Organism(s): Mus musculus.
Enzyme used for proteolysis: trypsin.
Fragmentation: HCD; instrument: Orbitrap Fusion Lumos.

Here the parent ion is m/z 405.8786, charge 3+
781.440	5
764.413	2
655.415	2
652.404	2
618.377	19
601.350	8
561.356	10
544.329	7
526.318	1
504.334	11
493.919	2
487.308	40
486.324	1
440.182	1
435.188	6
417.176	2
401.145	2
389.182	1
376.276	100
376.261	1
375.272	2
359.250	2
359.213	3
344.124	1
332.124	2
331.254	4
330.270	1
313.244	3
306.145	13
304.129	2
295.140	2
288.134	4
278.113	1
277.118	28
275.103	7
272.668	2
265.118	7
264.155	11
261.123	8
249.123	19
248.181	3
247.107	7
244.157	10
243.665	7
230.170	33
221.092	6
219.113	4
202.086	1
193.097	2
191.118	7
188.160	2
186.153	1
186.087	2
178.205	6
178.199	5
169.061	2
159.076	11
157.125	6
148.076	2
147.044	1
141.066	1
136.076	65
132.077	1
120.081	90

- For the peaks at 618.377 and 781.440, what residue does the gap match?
  The step is 163.063; tyrosine (Y) has residue mass 163.063 and matches it.

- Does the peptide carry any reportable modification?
  Yes, namely a TMT 6/10/11-plex tag on K9.

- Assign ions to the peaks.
  376.276	y1
504.334	y2
561.356	y3
618.377	y4
781.440	y5
159.076	b2
306.145	b3
435.188	b4
359.250	y1-NH3
486.324	y2-H2O
487.308	y2-NH3
244.157	y2-NH3^2+
544.329	y3-NH3
272.668	y3-NH3^2+
601.350	y4-NH3
764.413	y5-NH3
141.066	b2-H2O
288.134	b3-H2O
417.176	b4-H2O
186.087	int GQ
191.118	int AF-CO
193.097	int YG-CO
219.113	int AF
221.092	int YG
249.123	int FE-CO
277.118	int FE
278.113	int YGG
440.182	int FEY
120.081	immonium F
136.076	immonium Y
230.170	intact tag

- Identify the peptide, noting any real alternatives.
  SAFEYGGQK(+229.16) (very high)

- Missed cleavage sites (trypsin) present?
  Zero.

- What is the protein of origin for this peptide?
  Delta-1-pyrroline-5-carboxylate dehydrogenase, mitochondrial (Aldh4a1, Q8CHT0), residues 338 to 346.

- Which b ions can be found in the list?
  b2, b3 and b4.